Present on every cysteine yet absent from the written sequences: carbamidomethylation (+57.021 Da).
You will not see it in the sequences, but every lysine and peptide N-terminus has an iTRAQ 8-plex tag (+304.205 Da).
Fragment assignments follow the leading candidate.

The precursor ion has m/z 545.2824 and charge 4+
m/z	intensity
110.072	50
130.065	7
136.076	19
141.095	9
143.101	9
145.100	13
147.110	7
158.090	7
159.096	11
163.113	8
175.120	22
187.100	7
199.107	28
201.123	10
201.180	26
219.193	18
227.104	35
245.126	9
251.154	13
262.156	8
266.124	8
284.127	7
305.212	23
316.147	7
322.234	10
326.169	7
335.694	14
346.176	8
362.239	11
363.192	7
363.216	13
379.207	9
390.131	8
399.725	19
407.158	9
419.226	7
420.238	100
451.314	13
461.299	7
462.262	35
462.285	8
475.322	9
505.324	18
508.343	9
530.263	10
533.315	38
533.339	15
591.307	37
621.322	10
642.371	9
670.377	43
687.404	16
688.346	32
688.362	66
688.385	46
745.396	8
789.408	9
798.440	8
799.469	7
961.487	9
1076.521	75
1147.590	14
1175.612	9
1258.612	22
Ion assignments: 175.12 y1, 262.16 y2, 363.19 y3, 462.26 y4, 591.31 y5, 688.36 y6, 789.41 y7, 420.24 b1, 533.32 b2, 670.38 b3, 335.69 b3^2, 798.44 b4, 399.73 b4^2, 961.49 b5, 1076.52 b6, 1175.61 b7, 158.09 y1-NH3, 245.13 y2-NH3, 346.18 y3-NH3, 530.26 b6-NH3^2, 1258.61 b8-H2O, 505.32 a2, 642.37 a3, 1147.59 a7, 199.11 TP internal, 201.12 VT internal, 227.10 PE internal, 251.15 LH internal, 266.12 HQ internal, 316.15 DVT internal, 326.17 PEV internal, 379.21 LHQ internal, 407.16 QYD internal, 110.07 imm H, 136.08 imm Y, 305.21 tag ion
First choice: DLHQYDVTITPEVTSR, probability 0.99
Molecular formula: C88[13C]7H152N25[15N]O32 | Mass error: -12.2 ppm | Cleavages seen: 14 of 15 | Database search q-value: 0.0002

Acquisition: Organism: Arachis hypogaea. Experimental condition: run type: fraction series; material: shell; extract: high-pH reversed-phase peptide fraction; itraq channels: mixed treatment conditions. Peptides were generated by digestion with trypsin. The experiment used TripleTOF 5600 as its mass spectrometer.